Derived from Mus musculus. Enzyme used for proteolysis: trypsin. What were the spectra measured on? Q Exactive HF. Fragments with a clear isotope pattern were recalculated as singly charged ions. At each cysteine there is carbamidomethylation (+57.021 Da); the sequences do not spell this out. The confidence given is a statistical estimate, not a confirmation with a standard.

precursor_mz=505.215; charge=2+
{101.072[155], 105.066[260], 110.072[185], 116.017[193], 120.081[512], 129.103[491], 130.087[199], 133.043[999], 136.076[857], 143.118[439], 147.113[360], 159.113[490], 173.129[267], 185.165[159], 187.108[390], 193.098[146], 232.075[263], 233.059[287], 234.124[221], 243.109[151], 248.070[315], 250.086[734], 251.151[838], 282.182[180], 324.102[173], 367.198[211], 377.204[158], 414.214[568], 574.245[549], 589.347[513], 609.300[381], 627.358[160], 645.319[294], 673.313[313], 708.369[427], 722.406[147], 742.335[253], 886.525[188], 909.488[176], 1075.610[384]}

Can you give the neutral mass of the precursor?
M = (m/z − 1.00728) × 2 = 1008.415 Da.

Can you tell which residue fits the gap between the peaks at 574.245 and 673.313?
Observed 99.068, residue mass 99.068, matched to valine (V).

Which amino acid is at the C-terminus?
The residue is alanine (A).

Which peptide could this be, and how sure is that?
  LHYCVSCA [near certain, 99%]

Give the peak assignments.
y2 250.09, b2 251.15, b3 414.21, b4 574.25, b5 673.31, y2-18 232.08, b6-18 742.34, a5 645.32, imm. H 110.07, imm. C(cam) 133.04, imm. Y 136.08

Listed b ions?
b2, b3, b4 and b5.